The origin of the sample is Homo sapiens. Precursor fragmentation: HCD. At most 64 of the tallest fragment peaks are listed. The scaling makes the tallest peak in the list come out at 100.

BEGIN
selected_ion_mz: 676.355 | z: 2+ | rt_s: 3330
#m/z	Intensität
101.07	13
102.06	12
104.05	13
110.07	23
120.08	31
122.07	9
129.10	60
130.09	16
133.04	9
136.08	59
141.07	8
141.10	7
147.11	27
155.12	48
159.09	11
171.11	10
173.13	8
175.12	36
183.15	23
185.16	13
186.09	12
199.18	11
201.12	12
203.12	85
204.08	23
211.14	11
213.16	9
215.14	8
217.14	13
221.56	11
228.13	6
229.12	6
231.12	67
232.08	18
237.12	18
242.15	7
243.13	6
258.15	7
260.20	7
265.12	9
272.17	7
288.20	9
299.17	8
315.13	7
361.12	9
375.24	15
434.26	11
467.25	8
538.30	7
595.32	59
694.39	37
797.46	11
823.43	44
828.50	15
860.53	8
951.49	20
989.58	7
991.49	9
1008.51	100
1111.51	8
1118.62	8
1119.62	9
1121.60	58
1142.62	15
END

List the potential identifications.
VMLGQEVGYSIR
Match confidence: 0.99

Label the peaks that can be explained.
- 101.07: immonium Q
- 102.06: immonium E
- 104.05: immonium M
- 136.08: immonium Y
- 171.11: LG internal
- 173.13: SI-CO internal
- 175.12: y1
- 186.09: GQ internal
- 201.12: SI internal
- 203.12: a2
- 229.12: EV internal
- 231.12: b2
- 288.20: y2
- 299.17: LGQ internal
- 315.13: GQE internal
- 375.24: y3
- 467.25: y8-H2O 2+
- 538.30: y4
- 595.32: y5
- 694.39: y6
- 823.43: y7
- 951.49: y8
- 991.49: y9-NH3
- 1008.51: y9
- 1121.60: y10

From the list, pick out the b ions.
b2.